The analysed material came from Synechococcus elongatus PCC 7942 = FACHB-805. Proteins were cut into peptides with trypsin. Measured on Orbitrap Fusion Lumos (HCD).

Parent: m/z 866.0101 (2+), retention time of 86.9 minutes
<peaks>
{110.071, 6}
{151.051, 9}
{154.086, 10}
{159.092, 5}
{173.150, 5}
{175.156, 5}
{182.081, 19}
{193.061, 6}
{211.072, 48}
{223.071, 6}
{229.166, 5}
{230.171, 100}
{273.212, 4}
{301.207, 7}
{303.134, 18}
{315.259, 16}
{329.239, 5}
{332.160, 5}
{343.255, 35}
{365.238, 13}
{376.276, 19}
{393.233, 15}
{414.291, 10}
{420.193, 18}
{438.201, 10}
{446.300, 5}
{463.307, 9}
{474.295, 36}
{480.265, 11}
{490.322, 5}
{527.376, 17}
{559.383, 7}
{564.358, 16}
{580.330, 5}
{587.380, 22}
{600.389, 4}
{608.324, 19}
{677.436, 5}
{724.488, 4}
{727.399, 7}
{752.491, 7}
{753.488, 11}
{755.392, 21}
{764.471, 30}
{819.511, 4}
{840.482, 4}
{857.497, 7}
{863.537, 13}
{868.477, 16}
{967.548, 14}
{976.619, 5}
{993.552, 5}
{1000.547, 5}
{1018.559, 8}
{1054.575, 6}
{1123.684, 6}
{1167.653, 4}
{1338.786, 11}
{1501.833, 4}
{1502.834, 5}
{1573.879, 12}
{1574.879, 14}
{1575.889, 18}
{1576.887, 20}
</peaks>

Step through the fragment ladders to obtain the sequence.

Neutral precursor mass: 1730.006 Da, from m/z 866.0101 at charge 2+.

y ions, from the C-terminus, starting at water plus a proton (19.018):
y1 376.276: +357.258 = K(+229.16)
y2 463.307: +87.031 = S
y3 564.358: +101.051 = T
y4 677.436: +113.078 = L/I
y5 764.471: +87.035 = S
y6 863.537: +99.066 = V
y7 976.619: +113.082 = L/I
y8 1123.684: +147.065 = F
y10 1338.786: +215.102 = possibly N + T, or Q + S (order not shown)
Spacing between the final y ion and MH+: 392.23 = Y with the terminal +229.16

b-ion ladder, read starting at the N-terminus, from a single proton (1.007):
b1 393.233: +392.226 = Y with the terminal +229.16
b2 480.265: +87.032 = S
b3 608.324: +128.059 = Q
b4 755.392: +147.068 = F
b5 868.477: +113.085 = L/I
b6 967.548: +99.071 = V
b7 1054.575: +87.027 = S
b8 1167.653: +113.078 = L/I
What is left from the last b ion to MH+ less water: 545.35 = residues not identified by this step

We match the spectrum to [+229.1629]-YSQFLVSLTSK[+229.1629], calculated mass 1730.002 Da. The mass differences alone cannot distinguish L from I.

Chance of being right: 0.99
Ions assigned:
230.171 tag ion
365.238 a1
376.276 y1
393.233 b1
463.307 y2
480.265 b2
564.358 y3
580.330 a3
608.324 b3
677.436 y4
727.399 a4
755.392 b4
764.471 y5
840.482 a5
857.497 parent-NH3++
863.537 y6
868.477 b5
967.548 b6
976.619 y7
1054.575 b7
1123.684 y8
1167.653 b8
1338.786 y10